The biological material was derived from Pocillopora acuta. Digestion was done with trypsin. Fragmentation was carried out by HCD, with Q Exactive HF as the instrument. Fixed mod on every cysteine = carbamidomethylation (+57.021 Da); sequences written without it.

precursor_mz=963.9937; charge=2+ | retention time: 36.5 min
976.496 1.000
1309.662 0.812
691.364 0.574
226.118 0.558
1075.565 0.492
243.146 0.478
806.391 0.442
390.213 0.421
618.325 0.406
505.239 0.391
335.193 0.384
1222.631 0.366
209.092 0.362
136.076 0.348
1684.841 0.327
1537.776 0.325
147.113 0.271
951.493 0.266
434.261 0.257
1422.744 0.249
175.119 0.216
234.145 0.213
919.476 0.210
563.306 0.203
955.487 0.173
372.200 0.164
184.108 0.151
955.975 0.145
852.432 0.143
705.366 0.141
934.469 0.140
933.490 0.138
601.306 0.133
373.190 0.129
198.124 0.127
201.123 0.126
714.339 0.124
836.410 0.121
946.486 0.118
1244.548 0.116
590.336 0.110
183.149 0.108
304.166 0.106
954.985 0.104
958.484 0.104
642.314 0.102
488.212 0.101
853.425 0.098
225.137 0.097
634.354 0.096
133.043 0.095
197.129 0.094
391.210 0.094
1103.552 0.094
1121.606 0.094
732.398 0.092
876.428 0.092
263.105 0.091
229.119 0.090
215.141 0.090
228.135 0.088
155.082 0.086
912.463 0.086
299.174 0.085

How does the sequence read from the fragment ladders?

The uncharged mass of the precursor at m/z 963.9937 (2+) is 1925.973 Da.

Here is the y series, read from the C-terminus and starting from water plus a proton (19.018):
y1 147.113: +128.095 = K
y2 234.145: +87.032 = S
y3 335.193: +101.048 = T
y4 434.261: +99.068 = V
y5 563.306: +129.045 = E
y? 691.364: +128.058 = maybe Q, or A + G; order not shown
y? 806.391: +115.027 = D
y? 919.476: +113.085 = L/I
y? 976.496: +57.020 = G
y? 1075.565: +99.069 = V
y? 1222.631: +147.066 = F
y? 1309.662: +87.031 = S
y? 1422.744: +113.082 = L/I
y? 1537.776: +115.032 = D
y? 1684.841: +147.065 = F
Delta mass, final y ion to intact peptide (MH+): 242.14 = maybe E + L/I, or K + N; order not shown

Series: b; read from: N-terminus; start: a proton (1.007):
b2 243.146: +242.139 = maybe E + L/I, or K + N; order not shown
b3 390.213: +147.067 = F
b4 505.239: +115.026 = D
b5 618.325: +113.086 = L/I
b6 705.366: +87.041 = S
b7 852.432: +147.066 = F
b8 951.493: +99.061 = V
b10 1121.606: +170.113 = maybe A + V, or G + L/I; order not shown

Partial sequence: (242.139 Da)FDLSFVGLD(128.058 Da)EVTSK. L is written for L/I.

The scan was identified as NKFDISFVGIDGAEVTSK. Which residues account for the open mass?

- NK: calculated 242.138, observed 242.139
- GA: calculated 128.059, observed 128.058
The whole peptide comes to 1925.973 Da, against 1925.973 measured.

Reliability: 0.99
Peak labels: 147.113 [y1], 201.123 [internal-IS], 225.137 [b2-H2O], 226.118 [b2-NH3], 229.119 [internal-DI], 234.145 [y2], 243.146 [b2], 263.105 [internal-FD], 304.166 [internal-FVG], 335.193 [y3], 372.200 [b3-H2O], 373.190 [b3-NH3], 390.213 [b3], 434.261 [y4], 488.212 [b4-NH3], 505.239 [b4], 563.306 [y5], 601.306 [b5-NH3], 618.325 [b5], 691.364 [y7], 705.366 [b6], 806.391 [y8], 852.432 [b7], 919.476 [y9], 933.490 [b8-H2O], 934.469 [b8-NH3], 951.493 [b8], 954.985 [precursor-H2O^2], 955.487 [precursor-NH3^2], 958.484 [y10-H2O], 976.496 [y10], 1075.565 [y11], 1121.606 [b10], 1222.631 [y12], 1309.662 [y13], 1422.744 [y14], 1537.776 [y15], 1684.841 [y16]